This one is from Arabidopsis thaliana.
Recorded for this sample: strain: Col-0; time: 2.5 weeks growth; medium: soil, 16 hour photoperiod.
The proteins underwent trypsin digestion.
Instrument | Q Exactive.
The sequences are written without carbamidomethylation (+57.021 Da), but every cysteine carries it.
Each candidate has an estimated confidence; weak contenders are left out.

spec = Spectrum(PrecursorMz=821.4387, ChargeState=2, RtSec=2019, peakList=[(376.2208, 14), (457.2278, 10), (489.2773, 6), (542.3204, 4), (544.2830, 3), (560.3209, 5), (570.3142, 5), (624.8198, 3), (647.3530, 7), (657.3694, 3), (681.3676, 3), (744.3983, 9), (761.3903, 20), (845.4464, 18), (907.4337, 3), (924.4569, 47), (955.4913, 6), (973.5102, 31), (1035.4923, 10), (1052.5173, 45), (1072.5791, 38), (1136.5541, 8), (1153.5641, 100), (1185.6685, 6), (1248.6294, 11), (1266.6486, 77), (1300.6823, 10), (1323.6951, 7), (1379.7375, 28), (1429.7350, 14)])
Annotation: 376.2208 is b3 | 489.2773 is y4 | 560.3209 is y5 | 624.8198 is y11-H2O(2+) | 647.3530 is y6 | 681.3676 is y12-H2O(2+) | 761.3903 is y7 | 907.4337 is y8-NH3 | 924.4569 is y8 | 1035.4923 is y9-NH3 | 1052.5173 is y9 | 1136.5541 is b10-NH3 | 1153.5641 is y10 | 1248.6294 is y11-H2O | 1266.6486 is y11 | 1379.7375 is y12
Best hit: VYILTQYNSASLNR
Certainty: confident
Modified residues: none
Molecular formula: C73H116N20O23
Theoretical neutral mass: 1640.8522 Da
Precursor mass error: +6.5 ppm
Observed mass: 1640.863 Da
Residues whose order the peaks leave open: V1-Y2, S11-R14